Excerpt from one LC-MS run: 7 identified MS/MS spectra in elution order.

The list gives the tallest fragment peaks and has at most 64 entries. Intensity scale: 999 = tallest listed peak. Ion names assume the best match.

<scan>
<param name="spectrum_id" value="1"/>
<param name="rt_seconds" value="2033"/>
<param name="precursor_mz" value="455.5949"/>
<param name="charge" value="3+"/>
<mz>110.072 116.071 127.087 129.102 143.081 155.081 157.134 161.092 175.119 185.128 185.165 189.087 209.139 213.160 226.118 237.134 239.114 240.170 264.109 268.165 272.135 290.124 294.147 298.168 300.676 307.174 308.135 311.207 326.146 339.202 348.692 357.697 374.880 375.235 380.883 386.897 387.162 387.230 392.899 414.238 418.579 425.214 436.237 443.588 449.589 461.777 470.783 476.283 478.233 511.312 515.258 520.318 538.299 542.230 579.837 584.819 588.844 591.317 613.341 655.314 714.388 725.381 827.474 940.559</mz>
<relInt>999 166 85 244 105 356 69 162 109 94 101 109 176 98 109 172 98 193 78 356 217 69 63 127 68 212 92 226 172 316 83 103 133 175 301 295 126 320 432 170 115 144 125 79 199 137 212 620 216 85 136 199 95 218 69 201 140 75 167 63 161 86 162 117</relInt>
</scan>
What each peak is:
  175.119 y1 +R
  375.235 y3 +IS
  476.283 y4 +T
  613.341 y5 +H
  307.174 y5^2
  714.388 y6 +T
  357.697 y6^2
  827.474 y7 +L
  414.238 y7^2
  940.559 y8 +L
  470.783 y8^2
  520.318 y9^2 +V
  588.844 y10^2 +H
  392.899 y10^3
  189.087 b2 +ST
  326.146 b3 +H
  425.214 b4 +V
  538.299 b5 +L
  298.168 y5-H2O^2
  348.692 y6-H2O^2
  461.777 y8-H2O^2
  511.312 y9-H2O^2
  579.837 y10-H2O^2
  308.135 b3-H2O
  161.092 a2
  449.589 p-H2O^3
  185.165 int VL-CO
  209.139 int HV-CO
  213.160 int VL
  237.134 int HV
  239.114 int TH
  110.072 imm. H
Match: STHVLLTHTISR
Match confidence: near certain
Other contenders: -
Chemical formula: C59H101N19O18; Monoisotopic mass: 1363.7572 Da

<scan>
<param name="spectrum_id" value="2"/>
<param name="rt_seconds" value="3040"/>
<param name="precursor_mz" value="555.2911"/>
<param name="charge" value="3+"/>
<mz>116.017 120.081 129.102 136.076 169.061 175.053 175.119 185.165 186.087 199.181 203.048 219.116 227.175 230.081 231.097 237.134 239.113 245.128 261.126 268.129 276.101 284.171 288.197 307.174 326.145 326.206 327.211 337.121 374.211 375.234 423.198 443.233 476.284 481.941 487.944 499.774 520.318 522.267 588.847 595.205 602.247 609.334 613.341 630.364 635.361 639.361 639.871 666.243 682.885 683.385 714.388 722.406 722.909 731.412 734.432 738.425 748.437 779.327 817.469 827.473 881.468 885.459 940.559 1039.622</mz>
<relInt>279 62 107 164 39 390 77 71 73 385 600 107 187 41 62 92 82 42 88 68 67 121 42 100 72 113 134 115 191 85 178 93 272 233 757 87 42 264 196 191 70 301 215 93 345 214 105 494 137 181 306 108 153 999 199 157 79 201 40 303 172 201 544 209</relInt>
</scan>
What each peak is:
  175.119 y1 +R
  375.234 y3 +IS
  476.284 y4 +T
  613.341 y5 +H
  307.174 y5^2
  714.388 y6 +T
  827.473 y7 +L
  940.559 y8 +L
  1039.622 y9 +V
  520.318 y9^2
  588.847 y10^2 +H
  682.885 y12^2 +ST
  731.412 y13^2 +P
  487.944 y13^3
  203.048 b1 +[+42.0106]-C[+57.0215]
  630.364 y11-H2O^2
  722.406 y13-H2O^2
  175.053 a1
  199.181 int LL-CO
  227.175 int LL
  237.134 int HV
  239.113 int TH
  326.145 int STH
  423.198 int PSTH
  522.267 int PSTHV
  683.385 y12^2 13C
  722.909 y13-H2O^2 13C
Match: [+42.0106]-C[+57.0215]PSTHVLLTHTISR
Match confidence: near certain
Other contenders: -
Chemical formula: C71H118N22O22S; Monoisotopic mass: 1662.8512 Da

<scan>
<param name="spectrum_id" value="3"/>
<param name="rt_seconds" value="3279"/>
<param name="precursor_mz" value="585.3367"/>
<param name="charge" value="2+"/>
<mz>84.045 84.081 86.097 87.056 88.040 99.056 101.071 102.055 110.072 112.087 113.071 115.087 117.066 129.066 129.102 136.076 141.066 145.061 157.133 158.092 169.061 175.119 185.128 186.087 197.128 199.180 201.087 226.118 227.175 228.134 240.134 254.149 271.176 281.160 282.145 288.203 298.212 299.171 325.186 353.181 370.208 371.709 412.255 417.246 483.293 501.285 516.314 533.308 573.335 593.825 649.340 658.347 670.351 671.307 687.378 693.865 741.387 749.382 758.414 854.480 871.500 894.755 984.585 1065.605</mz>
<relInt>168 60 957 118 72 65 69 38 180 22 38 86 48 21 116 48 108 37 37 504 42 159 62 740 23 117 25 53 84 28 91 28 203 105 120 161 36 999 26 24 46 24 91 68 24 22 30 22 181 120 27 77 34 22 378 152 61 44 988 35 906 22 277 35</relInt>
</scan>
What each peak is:
  175.119 y1 +R
  288.203 y2 +L
  417.246 y3 +E
  516.314 y4 +V
  573.335 y5 +G
  687.378 y6 +N
  758.414 y7 +A
  871.500 y8 +L
  984.585 y9 +L
  186.087 b2 +NA
  299.171 b3 +L
  412.255 b4 +L
  483.293 b5 +A
  670.351 y6-NH3
  741.387 y7-NH3
  854.480 y8-NH3
  169.061 b2-NH3
  281.160 b3-H2O
  282.145 b3-NH3
  87.056 a1
  158.092 a2
  271.176 a3
  157.133 int AL-CO
  185.128 int AL
  199.180 int LL-CO
  227.175 int LL
  298.212 int ALL
  84.045 imm. E-H2O
  86.097 imm. L/I
  102.055 imm. E
  112.087 imm. R-NH3
Match: NALLANGVELR
Match confidence: near certain
Other contenders: -
Chemical formula: C50H88N16O16; Monoisotopic mass: 1168.6564 Da

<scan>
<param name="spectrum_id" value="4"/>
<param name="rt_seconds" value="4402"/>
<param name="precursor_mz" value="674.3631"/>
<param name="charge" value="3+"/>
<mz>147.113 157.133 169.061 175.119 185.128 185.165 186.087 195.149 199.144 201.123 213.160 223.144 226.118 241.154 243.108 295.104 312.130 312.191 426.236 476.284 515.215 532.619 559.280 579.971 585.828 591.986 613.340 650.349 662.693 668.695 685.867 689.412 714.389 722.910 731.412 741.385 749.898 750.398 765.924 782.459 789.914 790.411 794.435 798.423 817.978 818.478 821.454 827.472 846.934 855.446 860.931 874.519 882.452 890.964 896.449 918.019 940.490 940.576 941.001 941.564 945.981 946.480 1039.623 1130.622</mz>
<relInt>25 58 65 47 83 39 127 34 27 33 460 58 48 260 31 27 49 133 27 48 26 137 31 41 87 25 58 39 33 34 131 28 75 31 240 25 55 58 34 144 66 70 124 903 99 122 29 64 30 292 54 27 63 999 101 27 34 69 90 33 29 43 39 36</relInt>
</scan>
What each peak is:
  175.119 y1 +R
  585.828 y9^2
  650.349 y10^2 +E
  685.867 y11^2 +A
  749.898 y12^2 +Q
  798.423 y13^2 +P
  855.446 y14^2 +N
  890.964 y15^2 +A
  940.490 y16^2 +V
  241.154 b2 +[+42.0106]-VV
  312.191 b3 +A
  426.236 b4 +N
  741.385 y12-NH3^2
  789.914 y13-NH3^2
  846.934 y14-NH3^2
  882.452 y15-NH3^2
  223.144 b2-H2O
  213.160 a2
  186.087 int AN
  226.118 int PQ
  750.398 y12^2 13C
  790.411 y13-NH3^2 13C
Match: [+42.0106]-VVANPQAEGQLQWLNRR
Match confidence: near certain
Other contenders: -
Chemical formula: C88H141N29O26; Monoisotopic mass: 2020.0603 Da

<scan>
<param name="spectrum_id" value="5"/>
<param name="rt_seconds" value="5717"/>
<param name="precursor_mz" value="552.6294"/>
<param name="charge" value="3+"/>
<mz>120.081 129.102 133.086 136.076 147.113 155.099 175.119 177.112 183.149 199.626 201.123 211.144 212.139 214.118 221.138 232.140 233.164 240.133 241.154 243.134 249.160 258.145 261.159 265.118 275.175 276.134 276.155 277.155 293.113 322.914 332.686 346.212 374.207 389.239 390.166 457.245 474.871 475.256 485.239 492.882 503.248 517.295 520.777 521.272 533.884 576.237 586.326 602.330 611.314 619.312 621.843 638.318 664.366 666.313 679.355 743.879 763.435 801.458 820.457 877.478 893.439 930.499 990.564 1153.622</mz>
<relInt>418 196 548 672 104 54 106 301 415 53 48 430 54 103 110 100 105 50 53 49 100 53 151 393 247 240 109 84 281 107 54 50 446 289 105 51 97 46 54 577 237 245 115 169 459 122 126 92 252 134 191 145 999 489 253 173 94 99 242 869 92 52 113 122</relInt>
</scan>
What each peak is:
  147.113 y1 +K
  276.155 y2 +E
  389.239 y3 +L
  517.295 y4 +Q
  664.366 y5 +F
  332.686 y5^2
  763.435 y6 +V
  820.457 y7 +G
  877.478 y8 +G
  990.564 y9 +L
  1153.622 y10 +Y
  293.113 b2 +YE
  390.166 b3 +P
  503.248 b4 +I
  666.313 b5 +Y
  893.439 b8 +LGG
  129.102 y1-H2O
  258.145 y2-H2O
  485.239 b4-H2O
  265.118 a2
  475.256 a4
  638.318 a5
  183.149 int PI-CO
  211.144 int PI
  214.118 int GGV
  243.134 int LE
  249.160 int IY-CO
  276.134 int FQ
  277.155 int IY
  374.207 int PIY
  120.081 imm. F
  136.076 imm. Y
Match: YEPIYLGGVFQLEK
Match confidence: near certain
Other contenders: -
Chemical formula: C80H118N16O22; Monoisotopic mass: 1654.8607 Da

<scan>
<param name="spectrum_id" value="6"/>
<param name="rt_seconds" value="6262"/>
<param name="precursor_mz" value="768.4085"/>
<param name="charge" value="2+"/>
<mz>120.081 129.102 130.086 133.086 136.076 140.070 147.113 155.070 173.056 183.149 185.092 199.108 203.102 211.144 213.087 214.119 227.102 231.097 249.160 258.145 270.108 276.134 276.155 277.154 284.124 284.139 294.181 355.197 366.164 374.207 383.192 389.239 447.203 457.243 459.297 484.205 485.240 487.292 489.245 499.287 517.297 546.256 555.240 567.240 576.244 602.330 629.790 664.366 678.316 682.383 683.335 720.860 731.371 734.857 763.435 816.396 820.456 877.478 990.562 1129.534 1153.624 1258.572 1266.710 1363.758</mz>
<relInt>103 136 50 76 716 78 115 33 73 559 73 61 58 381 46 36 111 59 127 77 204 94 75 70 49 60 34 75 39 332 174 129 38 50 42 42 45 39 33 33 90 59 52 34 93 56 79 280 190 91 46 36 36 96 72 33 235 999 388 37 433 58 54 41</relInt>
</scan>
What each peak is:
  147.113 y1 +K
  276.155 y2 +E
  389.239 y3 +L
  517.297 y4 +Q
  664.366 y5 +F
  763.435 y6 +V
  820.456 y7 +G
  877.478 y8 +G
  990.562 y9 +L
  1153.624 y10 +Y
  1266.710 y11 +I
  1363.758 y12 +P
  682.383 y12^2
  173.056 b1 +[+43.0058]-E
  270.108 b2 +P
  383.192 b3 +I
  546.256 b4 +Y
  129.102 y1-H2O
  130.086 y1-NH3
  258.145 y2-H2O
  499.287 y4-H2O
  355.197 a3
  183.149 int PI-CO
  211.144 int PI
  214.119 int GGV
  249.160 int IY-CO
  276.134 int FQ
  277.154 int IY
  374.207 int PIY
  487.292 int PIYL
  120.081 imm. F
  136.076 imm. Y
Match: [+43.0058]-EPIYLGGVFQLEK
Match confidence: near certain
Other contenders: -
Chemical formula: C72H110N16O21; Monoisotopic mass: 1534.8031 Da

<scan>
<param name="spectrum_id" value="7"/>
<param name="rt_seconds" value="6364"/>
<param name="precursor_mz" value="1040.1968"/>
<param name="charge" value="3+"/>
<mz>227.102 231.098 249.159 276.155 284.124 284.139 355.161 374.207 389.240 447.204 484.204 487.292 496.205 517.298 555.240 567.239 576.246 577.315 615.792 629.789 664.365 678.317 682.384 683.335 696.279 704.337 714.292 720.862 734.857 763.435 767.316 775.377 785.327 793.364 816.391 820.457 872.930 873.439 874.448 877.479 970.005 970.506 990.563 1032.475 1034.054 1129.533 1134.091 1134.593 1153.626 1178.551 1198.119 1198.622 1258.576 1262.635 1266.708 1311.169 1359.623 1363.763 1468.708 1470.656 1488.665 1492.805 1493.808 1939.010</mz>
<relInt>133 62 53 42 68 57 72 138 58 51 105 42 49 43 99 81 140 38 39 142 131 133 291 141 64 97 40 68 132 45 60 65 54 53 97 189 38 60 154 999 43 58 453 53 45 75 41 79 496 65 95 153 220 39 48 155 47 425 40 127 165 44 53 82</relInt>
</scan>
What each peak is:
  276.155 y2 +EK
  389.240 y3 +L
  517.298 y4 +Q
  664.365 y5 +F
  763.435 y6 +V
  820.457 y7 +G
  877.479 y8 +G
  990.563 y9 +L
  1153.626 y10 +Y
  577.315 y10^2
  1266.708 y11 +I
  1363.763 y12 +P
  682.384 y12^2
  1492.805 y13 +E
  1939.010 y16 +PWY
  970.005 y16^2
  1034.054 y17^2 +K
  1134.091 y19^2 +EA
  1198.119 y21^2 +GA
  1262.635 y22^2 +E
  1311.169 y23^2 +P
  227.102 int PE
  231.098 int ET
  284.124 int PEG
  284.139 int PW
  355.161 int PEGA
  374.207 int PIY
  447.204 int PWY
  484.204 int PEGAE
  487.292 int PIYL
  555.240 int PEGAEA
  576.246 int PWYE
  970.506 y16^2 13C
  1134.593 y19^2 13C
  1198.622 y21^2 13C
  1493.808 y13 13C
Match: [-17.0265]-QRETPEGAEAKPWYEPIYLGGVFQLEK
Match confidence: very likely
Other contenders: -
Chemical formula: C145H212N34O43; Monoisotopic mass: 3117.5448 Da

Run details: Biological source: Homo sapiens. The sample: strain: A549; material: cells; treatment: TNF-alpha; extract: FLAG-TNF receptor complex pull-down, in-gel digestion; method: SILAC labelling; fraction: 8. Acquired with HCD fragmentation.